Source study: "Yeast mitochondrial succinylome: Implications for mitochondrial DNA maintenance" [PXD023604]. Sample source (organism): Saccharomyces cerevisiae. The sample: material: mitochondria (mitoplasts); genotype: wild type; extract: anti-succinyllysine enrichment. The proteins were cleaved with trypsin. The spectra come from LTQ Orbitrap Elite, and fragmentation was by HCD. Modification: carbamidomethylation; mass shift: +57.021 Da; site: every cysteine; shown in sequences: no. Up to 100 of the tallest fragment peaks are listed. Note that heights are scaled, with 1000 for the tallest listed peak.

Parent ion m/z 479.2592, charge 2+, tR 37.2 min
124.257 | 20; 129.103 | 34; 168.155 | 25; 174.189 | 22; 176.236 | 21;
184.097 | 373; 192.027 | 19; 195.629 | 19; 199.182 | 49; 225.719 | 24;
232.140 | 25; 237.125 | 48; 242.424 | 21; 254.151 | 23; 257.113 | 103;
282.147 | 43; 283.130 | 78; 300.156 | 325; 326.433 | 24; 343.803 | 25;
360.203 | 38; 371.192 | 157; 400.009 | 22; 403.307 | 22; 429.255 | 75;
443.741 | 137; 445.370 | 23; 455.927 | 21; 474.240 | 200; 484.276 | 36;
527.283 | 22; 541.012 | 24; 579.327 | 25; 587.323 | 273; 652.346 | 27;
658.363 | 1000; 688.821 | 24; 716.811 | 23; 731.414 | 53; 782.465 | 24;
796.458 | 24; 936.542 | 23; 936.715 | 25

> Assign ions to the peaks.
232.140 is y2+ +GR | 360.203 is y3+ +Q | 474.240 is y4+ +N | 587.323 is y5+ +I | 658.363 is y6+ +A | 443.741 is y7++ +K[Succinyl] | 300.156 is b2+ +AK[Succinyl] | 371.192 is b3+ +A | 484.276 is b4+ +I | 282.147 is b2-H2O+ | 283.130 is b2-NH3+ | 527.283 is int. K[Succinyl]AIN

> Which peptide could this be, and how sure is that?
{"AK[Succinyl]AINQGR": "high, 90%"}